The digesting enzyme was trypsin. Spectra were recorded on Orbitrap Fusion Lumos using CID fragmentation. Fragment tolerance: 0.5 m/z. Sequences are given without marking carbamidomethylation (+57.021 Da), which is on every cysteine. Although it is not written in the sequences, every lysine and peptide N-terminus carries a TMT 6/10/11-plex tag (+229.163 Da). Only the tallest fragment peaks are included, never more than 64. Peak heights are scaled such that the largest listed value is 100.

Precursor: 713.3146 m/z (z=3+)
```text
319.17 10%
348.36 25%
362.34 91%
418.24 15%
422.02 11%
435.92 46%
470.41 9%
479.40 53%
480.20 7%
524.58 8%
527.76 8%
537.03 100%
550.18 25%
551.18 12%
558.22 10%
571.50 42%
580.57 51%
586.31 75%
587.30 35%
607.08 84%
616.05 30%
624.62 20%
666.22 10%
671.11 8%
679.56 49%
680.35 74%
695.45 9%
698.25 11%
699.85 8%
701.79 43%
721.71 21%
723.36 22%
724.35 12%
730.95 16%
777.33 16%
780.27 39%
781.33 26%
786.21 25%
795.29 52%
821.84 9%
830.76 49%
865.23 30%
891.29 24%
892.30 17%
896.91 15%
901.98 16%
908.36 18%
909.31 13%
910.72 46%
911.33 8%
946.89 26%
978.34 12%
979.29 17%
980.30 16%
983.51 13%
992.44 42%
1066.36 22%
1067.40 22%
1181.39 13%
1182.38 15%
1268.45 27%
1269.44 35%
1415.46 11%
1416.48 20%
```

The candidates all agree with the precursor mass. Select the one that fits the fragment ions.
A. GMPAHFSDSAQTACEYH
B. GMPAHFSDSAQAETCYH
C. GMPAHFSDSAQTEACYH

Answer: C
The counts of b and y ions that match are 19 for A, 20 for B and 22 for C.

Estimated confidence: near certain, 99%
Fragment assignments:
y2 319.17
b5 2+ 362.34
b2 418.24
b6 2+ 435.92
b7 2+ 479.40
y9-H2O 2+ 524.58
b8-H2O 2+ 527.76
b8 2+ 537.03
y4 550.18
y4 isotope 551.18
b9 2+ 580.57
b4 586.31
b4 isotope 587.30
b10 2+ 616.05
b11 2+ 679.56
b5 723.36
b5 isotope 724.35
y6 780.27
b13 2+ 795.29
b14-NH3 2+ or b14-H2O 2+ 821.84
b14 2+ 830.76
y7-NH3 891.29
y7-NH3 isotope 892.30
y7 908.36
y7 isotope 909.31
b15 2+ 910.72
y8 979.29
y9 1066.36
y10 1181.39
y11 1268.45
y12 1415.46